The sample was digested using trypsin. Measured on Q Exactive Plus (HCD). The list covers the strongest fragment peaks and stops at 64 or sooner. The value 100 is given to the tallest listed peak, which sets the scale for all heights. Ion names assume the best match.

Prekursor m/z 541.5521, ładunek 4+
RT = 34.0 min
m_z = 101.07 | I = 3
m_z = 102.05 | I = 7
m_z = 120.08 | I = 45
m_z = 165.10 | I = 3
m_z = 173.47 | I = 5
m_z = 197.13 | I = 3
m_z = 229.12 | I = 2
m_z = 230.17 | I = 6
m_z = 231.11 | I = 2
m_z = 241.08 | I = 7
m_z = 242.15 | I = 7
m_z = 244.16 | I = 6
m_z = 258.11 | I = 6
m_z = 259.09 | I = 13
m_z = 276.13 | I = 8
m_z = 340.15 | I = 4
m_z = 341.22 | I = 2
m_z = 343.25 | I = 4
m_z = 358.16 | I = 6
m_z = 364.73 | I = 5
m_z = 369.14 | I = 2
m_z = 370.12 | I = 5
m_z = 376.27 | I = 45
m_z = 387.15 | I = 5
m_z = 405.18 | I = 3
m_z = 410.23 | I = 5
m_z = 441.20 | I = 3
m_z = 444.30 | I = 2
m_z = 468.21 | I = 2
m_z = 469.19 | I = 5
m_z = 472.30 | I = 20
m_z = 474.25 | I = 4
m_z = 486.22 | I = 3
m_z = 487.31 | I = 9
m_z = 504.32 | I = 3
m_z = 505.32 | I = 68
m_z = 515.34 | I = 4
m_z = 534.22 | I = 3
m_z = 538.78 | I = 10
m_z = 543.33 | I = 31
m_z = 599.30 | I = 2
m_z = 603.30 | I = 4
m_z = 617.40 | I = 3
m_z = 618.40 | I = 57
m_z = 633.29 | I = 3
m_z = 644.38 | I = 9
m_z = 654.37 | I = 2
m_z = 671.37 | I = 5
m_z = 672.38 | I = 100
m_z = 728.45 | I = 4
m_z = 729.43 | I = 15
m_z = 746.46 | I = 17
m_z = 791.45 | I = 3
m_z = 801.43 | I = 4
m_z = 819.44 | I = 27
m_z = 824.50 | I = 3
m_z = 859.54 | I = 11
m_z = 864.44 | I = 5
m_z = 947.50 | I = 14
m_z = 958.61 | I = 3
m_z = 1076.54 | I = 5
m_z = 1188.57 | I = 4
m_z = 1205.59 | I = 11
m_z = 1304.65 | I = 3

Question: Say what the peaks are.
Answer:
immonium Q: 101.07
immonium E: 102.05
immonium F: 120.08
internal EV: 229.12
tag ion: 230.17
internal EE-H2O: 241.08
internal LQ: 242.15
y2-H2O++: 244.16
internal QE: 258.11
internal EE: 259.09
internal FQ: 276.13
internal EEV-H2O: 340.15
internal VLQ: 341.22
b1: 343.25
internal EEV: 358.16
y4-H2O++: 364.73
internal QEE-H2O: 369.14
y1: 376.27
internal QEE: 387.15
internal EFQ: 405.18
a2: 444.30
b2: 472.30
internal QEEV: 486.22
y2-H2O: 487.31
y2: 505.32
a3: 515.34
internal EFQE: 534.22
b3: 543.33
y3: 618.40
a4: 644.38
b4-H2O: 654.37
b4: 672.38
y4-H2O: 728.45
y4-NH3: 729.43
y4: 746.46
a5: 791.45
b5-H2O: 801.43
b5: 819.44
y5: 859.54
b6: 947.50
y6: 958.61
b7: 1076.54
b8-NH3: 1188.57
b8: 1205.59
b9: 1304.65

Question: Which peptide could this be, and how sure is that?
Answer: [TMT6plex]-LEAEFQEEVLQLEK[TMT6plex] [very strong, 99%]

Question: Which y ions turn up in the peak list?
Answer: y1, y2, y3, y4, y5 and y6.